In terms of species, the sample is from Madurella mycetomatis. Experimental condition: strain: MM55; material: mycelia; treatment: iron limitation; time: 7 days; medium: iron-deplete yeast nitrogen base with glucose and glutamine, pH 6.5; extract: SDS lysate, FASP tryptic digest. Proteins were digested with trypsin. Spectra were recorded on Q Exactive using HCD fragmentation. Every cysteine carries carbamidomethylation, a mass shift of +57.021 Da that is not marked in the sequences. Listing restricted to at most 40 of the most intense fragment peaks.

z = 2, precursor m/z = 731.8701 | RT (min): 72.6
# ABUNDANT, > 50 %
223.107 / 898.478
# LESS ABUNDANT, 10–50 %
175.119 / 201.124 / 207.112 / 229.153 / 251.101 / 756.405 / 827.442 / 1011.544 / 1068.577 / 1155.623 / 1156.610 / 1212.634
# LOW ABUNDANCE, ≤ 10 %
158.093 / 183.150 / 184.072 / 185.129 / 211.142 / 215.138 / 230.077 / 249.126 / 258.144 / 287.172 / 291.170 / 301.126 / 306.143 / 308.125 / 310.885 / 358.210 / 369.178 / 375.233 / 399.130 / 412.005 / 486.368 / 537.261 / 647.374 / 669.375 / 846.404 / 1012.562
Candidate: SYGSGLAASFFSLR (confidence 0.99)
Modified residues: none; Theoretical neutral mass: 1461.7252 Da; Precursor error: +0.3 ppm; Explained intensity: 74%; Bond coverage: 10 of 13; Protein: Hydroxymethylglutaryl-CoA synthase (MMYC01_206397, A0A175W068); Protein positions: 373-386; Precursor neutral mass: 1461.726 Da; Termini: one end was not made by the enzyme; Order not shown by the fragments: S1-Y2, S12-L13
Fragment annotation:
a2 223.11
y8 898.48
y7 827.44
y12 1212.63
y6 756.41
y1 175.12
y10 1068.58
b2 251.10
y11 1155.62
SL internal 201.12
y9 1011.54
LA internal 185.13
y1-NH3 158.09
y5 669.38
b3 308.13
y3-NH3 358.21
SGL internal 258.14
ASF internal 306.14
y3 375.23